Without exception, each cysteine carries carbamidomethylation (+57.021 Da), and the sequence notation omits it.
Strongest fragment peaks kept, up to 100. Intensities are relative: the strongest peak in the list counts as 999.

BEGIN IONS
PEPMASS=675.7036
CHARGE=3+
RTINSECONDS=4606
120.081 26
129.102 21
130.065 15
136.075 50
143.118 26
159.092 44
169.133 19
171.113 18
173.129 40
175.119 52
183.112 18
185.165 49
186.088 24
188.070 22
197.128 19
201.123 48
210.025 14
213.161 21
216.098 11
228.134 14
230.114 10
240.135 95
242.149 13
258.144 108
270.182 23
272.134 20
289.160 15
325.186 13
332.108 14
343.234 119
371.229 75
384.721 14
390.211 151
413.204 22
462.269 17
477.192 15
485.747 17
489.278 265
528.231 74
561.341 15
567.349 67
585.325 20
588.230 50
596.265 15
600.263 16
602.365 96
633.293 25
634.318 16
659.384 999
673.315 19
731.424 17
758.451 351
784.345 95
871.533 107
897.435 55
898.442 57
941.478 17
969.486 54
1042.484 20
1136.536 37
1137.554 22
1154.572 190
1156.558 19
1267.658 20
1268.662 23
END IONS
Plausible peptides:
1) ISGLPVTDDAGQLVGIVTNR: 99%
Mods: none
Calculated monoisotopic mass: 2024.0902 Da
Precursor mass error: -0.6 ppm
Bonds covered: 14 of 19
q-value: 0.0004
Observed mass: 2024.089 Da
Peak labels:
143.118 → internal GL-CO
169.133 → internal PV-CO
171.113 → internal GL
173.129 → a2
175.119 → y1
183.112 → b2-H2O
185.165 → internal LV-CO
186.088 → internal GQ
197.128 → internal PV
201.123 → b2
213.161 → internal LV
216.098 → internal TN
240.135 → b3-H2O
242.149 → internal QL
258.144 → b3
270.182 → internal LVG
272.134 → y2-NH3
289.160 → y2
332.108 → internal TDD
343.234 → a4
371.229 → b4
390.211 → y3
413.204 → internal PVTD
489.278 → y4
528.231 → internal PVTDD
567.349 → b6
602.365 → y5
659.384 → y6
758.451 → y7
871.533 → y8
898.442 → b9
969.486 → b10
1137.554 → b12-NH3
1154.572 → b12
1267.658 → b13
1268.662 → b13+i

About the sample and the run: Proteins were subjected to digestion with trypsin. The peptide ions were fragmented by HCD; the mass spectrometer was Q Exactive.